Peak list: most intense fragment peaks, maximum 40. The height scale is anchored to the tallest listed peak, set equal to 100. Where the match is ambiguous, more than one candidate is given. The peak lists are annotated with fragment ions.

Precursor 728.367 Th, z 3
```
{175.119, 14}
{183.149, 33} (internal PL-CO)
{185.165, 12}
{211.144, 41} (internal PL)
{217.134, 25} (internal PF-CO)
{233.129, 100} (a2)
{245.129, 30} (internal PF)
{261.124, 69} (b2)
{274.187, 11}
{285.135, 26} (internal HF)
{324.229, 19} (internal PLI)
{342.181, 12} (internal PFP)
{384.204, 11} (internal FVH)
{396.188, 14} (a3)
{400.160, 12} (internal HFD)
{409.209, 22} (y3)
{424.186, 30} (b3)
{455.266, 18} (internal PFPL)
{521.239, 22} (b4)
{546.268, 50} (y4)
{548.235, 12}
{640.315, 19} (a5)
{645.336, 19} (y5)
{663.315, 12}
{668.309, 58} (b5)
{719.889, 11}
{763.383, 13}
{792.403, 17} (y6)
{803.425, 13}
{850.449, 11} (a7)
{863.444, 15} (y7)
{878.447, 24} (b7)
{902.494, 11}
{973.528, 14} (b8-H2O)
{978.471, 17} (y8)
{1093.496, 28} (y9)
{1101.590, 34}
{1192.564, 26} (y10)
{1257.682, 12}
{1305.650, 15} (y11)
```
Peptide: PYYPFPLIVDDAFVHFDK (99%)
Mods: none
Chemical formula: C109H147N21O27
Theoretical neutral mass: 2182.0775 Da
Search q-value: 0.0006
Order not shown by the fragments: P1-Y2, P6-L7, F16-K18

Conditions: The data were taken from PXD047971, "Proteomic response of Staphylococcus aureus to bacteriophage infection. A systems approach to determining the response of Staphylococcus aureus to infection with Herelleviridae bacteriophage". The sample derives from Staphylococcus aureus. Recorded for this sample: strain: SA191REV (sequence type 239); material: cells; medium: LB. The peptides come from proteins digested with trypsin. MS/MS acquired on Q Exactive HF.